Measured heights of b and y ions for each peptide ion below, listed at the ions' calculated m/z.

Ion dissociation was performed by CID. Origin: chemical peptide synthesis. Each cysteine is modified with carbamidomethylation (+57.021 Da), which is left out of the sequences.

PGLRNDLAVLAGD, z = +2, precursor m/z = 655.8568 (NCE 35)
#1 191.07/1.00 y2
#2 262.10/6.00 y3
#3 327.17/2.00 b6++
#4 375.19/18.99 y4
#5 383.71/2.00 b7++
#6 419.23/23.00 b8++
#7 424.27/3.00 b4
#8 468.77/68.99 b9++
#9 474.26/8.00 y5
#10 522.28/1.00 y10++
#11 525.31/100.00 b10++
#12 538.31/4.00 b5
#13 545.29/4.00 y6
#14 560.83/73.00 b11++
#15 589.34/29.00 b12++
#16 766.42/12.00 b7
#17 837.46/33.01 b8
#18 936.53/77.98 b9
#19 1049.61/20.00 b10
#20 1120.65/1.00 b11

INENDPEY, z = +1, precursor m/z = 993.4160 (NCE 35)
#1 357.18/6.00 b3
#2 408.18/62.01 y3
#3 471.22/3.00 b4
#4 523.20/16.00 y4
#5 586.25/100.00 b5
#6 637.25/8.00 y5
#7 683.30/3.00 b6
#8 766.29/10.00 y6
#9 812.34/54.98 b7
#10 880.33/4.00 y7

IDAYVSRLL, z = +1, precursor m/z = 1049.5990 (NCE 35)
#1 805.42/7.00 b7
#2 821.49/100.00 y7
#3 918.50/6.00 b8
#4 936.51/5.00 y8

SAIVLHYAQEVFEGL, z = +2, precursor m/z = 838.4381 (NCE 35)
#1 318.17/5.00 y3
#2 465.23/27.00 y4
#3 484.31/4.00 b5
#4 492.27/1.00 b9++
#5 556.79/15.00 b10++
#6 564.30/8.00 y5
#7 596.79/1.00 y10++
#8 606.32/36.01 b11++
#9 621.37/4.00 b6
#10 679.86/26.00 b12++
#11 693.35/9.00 y6
#12 702.86/13.00 y12++
#13 744.38/58.01 b13++
#14 759.40/10.00 y13++
#15 772.89/72.02 b14++
#16 784.44/5.00 b7
#17 794.92/8.00 y14++
#18 821.40/9.00 y7
#19 855.47/12.00 b8
#20 892.44/1.00 y8
#21 983.53/18.01 b9
#22 1055.50/2.00 y9
#23 1112.57/27.00 b10
#24 1192.56/6.00 y10
#25 1211.64/100.00 b11
#26 1305.65/2.00 y11
#27 1358.71/26.00 b12

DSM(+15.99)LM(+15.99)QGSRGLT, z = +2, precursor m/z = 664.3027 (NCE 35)
#1 350.10/3.00 b3
#2 446.27/4.00 y4
#3 463.19/2.00 b4
#4 489.76/1.00 y9++
#5 519.72/3.00 b9++
#6 533.30/3.00 y5
#7 548.23/34.01 b10++
#8 563.27/5.00 y10++
#9 590.33/14.00 y6
#10 604.77/100.00 b11++
#11 606.79/9.00 y11++
#12 610.22/6.00 b5
#13 718.38/6.00 y7
#14 738.28/3.00 b6
#15 795.30/2.00 b7
#16 865.42/6.00 y8
#17 882.33/3.00 b8
#18 978.50/3.00 y9
#19 1038.43/9.00 b9
#20 1095.46/6.00 b10

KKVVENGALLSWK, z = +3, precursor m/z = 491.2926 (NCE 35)
#1 147.11/5.68 y1
#2 228.17/6.82 b4++
#3 257.20/3.41 b2
#4 267.16/5.68 y4++
#5 292.69/3.41 b5++
#6 323.70/20.46 y5++
#7 333.19/17.04 y2
#8 349.71/4.54 b6++
#9 356.27/12.50 b3
#10 359.22/6.82 y6++
#11 378.22/5.68 b7++
#12 387.73/6.82 y7++
#13 413.74/30.69 b8++
#14 420.22/56.84 y3
#15 444.75/12.50 y8++
#16 455.33/17.04 b4
#17 470.28/42.04 b9++
#18 509.27/11.36 y9++
#19 526.83/13.64 b10++
#20 533.31/100.00 y4
#21 558.81/10.23 y10++
#22 570.34/15.91 b11++
#23 584.38/21.59 b5
#24 608.34/11.36 y11++
#25 646.39/90.92 y5
#26 663.38/30.69 b12++
#27 672.39/36.35 y12++
#28 698.42/10.23 b6
#29 717.43/17.04 y6
#30 755.44/2.27 b7
#31 774.45/18.18 y7
#32 826.48/9.09 b8
#33 888.49/5.68 y8
#34 939.56/2.27 b9

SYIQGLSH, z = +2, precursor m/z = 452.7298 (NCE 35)
#1 156.08/3.64 y1
#2 243.11/12.73 y2
#3 251.10/54.54 b2
#4 271.14/1.82 y5++
#5 327.68/29.10 y6++
#6 356.19/7.28 y3
#7 364.19/30.91 b3
#8 409.21/16.37 y7++
#9 413.21/63.62 y4
#10 492.25/16.37 b4
#11 541.27/45.46 y5
#12 549.27/3.64 b5
#13 654.36/100.00 y6
#14 662.35/7.28 b6
#15 749.38/3.64 b7

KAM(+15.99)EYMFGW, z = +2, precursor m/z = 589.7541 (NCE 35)
#1 200.14/2.00 b2
#2 205.10/37.01 y1
#3 262.12/49.00 y2
#4 320.14/2.00 b5++
#5 347.17/6.00 b3
#6 385.66/7.00 b6++
#7 409.19/37.99 y3
#8 459.20/3.00 b7++
#9 476.22/15.00 b4
#10 487.71/9.00 b8++
#11 540.23/28.00 y4
#12 639.28/27.00 b5
#13 703.29/12.00 y5
#14 770.32/66.99 b6
#15 832.33/10.00 y6
#16 917.39/100.00 b7
#17 974.41/85.99 b8
#18 979.37/3.00 y7
#19 1050.41/6.00 y8

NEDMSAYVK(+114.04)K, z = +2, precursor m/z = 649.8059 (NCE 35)
#1 244.09/15.00 b2
#2 359.12/36.01 b3
#3 389.25/56.98 y2
#4 405.23/1.00 y6++
#5 488.32/38.99 y3
#6 490.16/13.00 b4
#7 528.26/11.00 y8++
#8 577.19/14.00 b5
#9 592.78/100.00 y9++
#10 722.42/30.00 y5
#11 809.45/60.01 y6
#12 811.29/13.00 b7
#13 910.36/29.00 b8
#14 940.49/17.00 y7
#15 1055.52/18.99 y8
#16 1152.50/5.00 b9

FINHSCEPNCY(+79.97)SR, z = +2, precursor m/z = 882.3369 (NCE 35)
#1 262.15/2.00 y2
#2 375.20/4.00 b3
#3 380.17/1.00 b6++
#4 438.66/2.00 y6++
#5 444.69/4.00 b7++
#6 493.21/4.00 b8++
#7 503.18/2.00 y7++
#8 505.18/13.00 y3
#9 512.26/18.01 b4
#10 583.19/5.00 y8++
#11 599.29/27.00 b5
#12 626.71/3.00 y9++
#13 665.21/11.00 y4
#14 695.24/47.00 y10++
#15 752.26/83.01 y11++
#16 759.32/23.00 b6
#17 779.25/13.00 y5
#18 795.28/9.00 b12++
#19 808.80/6.00 y12++
#20 876.31/73.00 y6
#21 888.37/7.00 b7
#22 1005.35/12.00 y7
#23 1099.46/4.00 b9
#24 1165.38/15.00 y8
#25 1252.41/100.00 y9
#26 1259.49/7.00 b10
#27 1389.47/20.00 y10
#28 1502.52/2.00 b11
#29 1503.51/7.00 y11
#30 1589.55/3.00 b12

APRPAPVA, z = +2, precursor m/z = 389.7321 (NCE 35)
#1 169.10/2.00 b2
#2 286.18/10.00 y3
#3 295.67/83.98 b6++
#4 325.20/4.00 b3
#5 345.21/100.00 b7++
#6 354.21/2.00 y7++
#7 454.27/3.00 y5
#8 493.29/25.00 b5
#9 590.34/2.00 b6
#10 689.41/17.00 b7